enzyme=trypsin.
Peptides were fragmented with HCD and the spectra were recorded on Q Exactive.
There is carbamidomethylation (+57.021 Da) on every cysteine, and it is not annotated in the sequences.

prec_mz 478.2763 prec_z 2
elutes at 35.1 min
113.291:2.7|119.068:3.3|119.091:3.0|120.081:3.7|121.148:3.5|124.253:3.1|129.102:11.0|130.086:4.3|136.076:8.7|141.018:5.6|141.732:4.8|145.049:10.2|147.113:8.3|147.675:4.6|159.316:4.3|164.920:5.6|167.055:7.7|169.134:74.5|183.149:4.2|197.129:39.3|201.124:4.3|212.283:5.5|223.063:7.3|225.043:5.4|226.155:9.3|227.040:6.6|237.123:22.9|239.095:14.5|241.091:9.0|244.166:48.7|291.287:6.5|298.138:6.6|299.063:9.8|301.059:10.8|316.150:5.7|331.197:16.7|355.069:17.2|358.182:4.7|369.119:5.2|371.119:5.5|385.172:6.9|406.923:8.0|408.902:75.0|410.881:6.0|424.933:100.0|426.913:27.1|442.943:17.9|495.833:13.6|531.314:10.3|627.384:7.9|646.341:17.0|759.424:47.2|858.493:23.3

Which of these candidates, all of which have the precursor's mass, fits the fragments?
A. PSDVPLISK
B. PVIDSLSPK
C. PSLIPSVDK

Option B. The b and y ions that match come to 2 for A, 8 for B and 2 for C.

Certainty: very strong
Assigned peaks: y1-18 at 129.102, y1-17 at 130.086, y1 at 147.113, a2 at 169.134, b2 at 197.129, y2-18 at 226.155, y2 at 244.166, int IDS-18 at 298.138, int IDS at 316.150, y3 at 331.197, y5 at 531.314, y6 at 646.341, y7 at 759.424, y8 at 858.493